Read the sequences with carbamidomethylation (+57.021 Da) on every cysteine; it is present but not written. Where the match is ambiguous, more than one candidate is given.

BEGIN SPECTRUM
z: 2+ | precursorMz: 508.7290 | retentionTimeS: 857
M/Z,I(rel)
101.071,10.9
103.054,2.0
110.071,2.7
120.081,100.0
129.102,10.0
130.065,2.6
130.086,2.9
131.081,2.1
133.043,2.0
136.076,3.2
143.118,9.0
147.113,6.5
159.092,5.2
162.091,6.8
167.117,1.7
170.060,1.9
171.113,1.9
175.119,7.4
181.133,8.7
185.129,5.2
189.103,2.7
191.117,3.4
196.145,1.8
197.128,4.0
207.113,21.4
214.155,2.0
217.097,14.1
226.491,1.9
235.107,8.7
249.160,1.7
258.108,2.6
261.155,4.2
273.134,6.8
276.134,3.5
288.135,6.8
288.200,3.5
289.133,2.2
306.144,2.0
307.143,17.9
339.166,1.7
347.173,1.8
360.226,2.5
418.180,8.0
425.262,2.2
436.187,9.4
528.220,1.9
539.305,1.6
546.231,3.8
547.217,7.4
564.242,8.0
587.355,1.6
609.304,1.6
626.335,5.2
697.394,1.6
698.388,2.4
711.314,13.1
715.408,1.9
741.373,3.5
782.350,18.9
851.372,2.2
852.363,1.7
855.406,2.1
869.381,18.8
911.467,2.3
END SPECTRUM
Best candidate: FSAFQECK
Estimated probability: 0.99
Next best: -
Modifications: only the fixed ones; Molecular formula: C45H65N11O14S; Theoretical neutral mass: 1015.4433 Da; Mass error: +0.1 ppm; Explained intensity: 71%; Bonds covered: 7 of 7; Protein: DNA replication licensing factor MCM7 (MCM7, P38132); Location: 307-314; Organism: Saccharomyces cerevisiae; Observed mass: 1015.443 Da
Peak identities:
- 147.11: y1+
- 307.14: y2+
- 436.19: y3+
- 564.24: y4+
- 711.31: y5+
- 782.35: y6+
- 869.38: y7+
- 235.11: b2+
- 306.14: b3+
- 129.10: y1-H2O+
- 130.09: y1-NH3+
- 289.13: y2-H2O+
- 418.18: y3-H2O+
- 546.23: y4-H2O+
- 547.22: y4-NH3+
- 851.37: y7-H2O+
- 852.36: y7-NH3+
- 217.10: b2-H2O+
- 288.14: b3-H2O+
- 207.11: a2+
- 258.11: QE internal
- 276.13: FQ internal
- 347.17: AFQ internal
- 101.07: immonium Q
- 120.08: immonium F
- 133.04: immonium C(cam)

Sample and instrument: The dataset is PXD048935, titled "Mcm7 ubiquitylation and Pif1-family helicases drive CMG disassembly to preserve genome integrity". Material from Saccharomyces cerevisiae was analysed. IgG bead immunoprecipitation from S-phase yeast extracts; SDS-PAGE on 4-12% Bis-Tris gels; each lane cut into 40 slices, trypsin digested (GeLC40); LC-MS/MS on Orbitrap Exploris 480; Scaffold analysis. The sample: strain: W303 background; material: cell extract immunoprecipitate; time: mid S-phase; extract: IgG immunoprecipitation, gel lane cut into 40 slices. Digestion enzyme: trypsin. Run on Orbitrap Exploris 480.